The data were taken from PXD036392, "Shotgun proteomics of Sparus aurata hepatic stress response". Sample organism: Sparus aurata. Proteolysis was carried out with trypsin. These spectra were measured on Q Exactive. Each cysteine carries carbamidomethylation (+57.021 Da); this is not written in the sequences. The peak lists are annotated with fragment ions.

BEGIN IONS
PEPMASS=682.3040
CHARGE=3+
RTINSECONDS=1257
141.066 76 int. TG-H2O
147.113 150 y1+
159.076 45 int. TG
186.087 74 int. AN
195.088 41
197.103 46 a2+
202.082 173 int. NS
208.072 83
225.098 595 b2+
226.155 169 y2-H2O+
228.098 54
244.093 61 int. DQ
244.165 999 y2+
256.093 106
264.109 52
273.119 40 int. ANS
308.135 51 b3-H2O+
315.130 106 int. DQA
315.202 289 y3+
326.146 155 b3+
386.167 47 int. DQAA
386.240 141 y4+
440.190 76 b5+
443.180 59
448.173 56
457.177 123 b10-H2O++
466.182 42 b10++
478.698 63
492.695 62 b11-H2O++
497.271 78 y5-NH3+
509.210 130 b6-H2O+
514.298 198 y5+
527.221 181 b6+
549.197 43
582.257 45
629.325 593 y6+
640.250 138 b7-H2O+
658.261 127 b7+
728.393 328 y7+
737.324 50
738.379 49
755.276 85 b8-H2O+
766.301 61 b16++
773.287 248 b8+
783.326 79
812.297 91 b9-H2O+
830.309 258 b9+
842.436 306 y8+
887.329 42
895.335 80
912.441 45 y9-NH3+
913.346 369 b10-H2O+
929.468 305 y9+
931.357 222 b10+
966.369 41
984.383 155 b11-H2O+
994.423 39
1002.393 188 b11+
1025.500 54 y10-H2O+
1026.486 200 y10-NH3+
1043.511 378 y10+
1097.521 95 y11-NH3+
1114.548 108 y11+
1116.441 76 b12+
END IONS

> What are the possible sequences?
SHTGGSMDGTANSNVDQAAPK (99%)

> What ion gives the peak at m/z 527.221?
The ion observed at m/z 527.221 is b6+. It represents the first 6 residues (SHTGGS), charge 1+.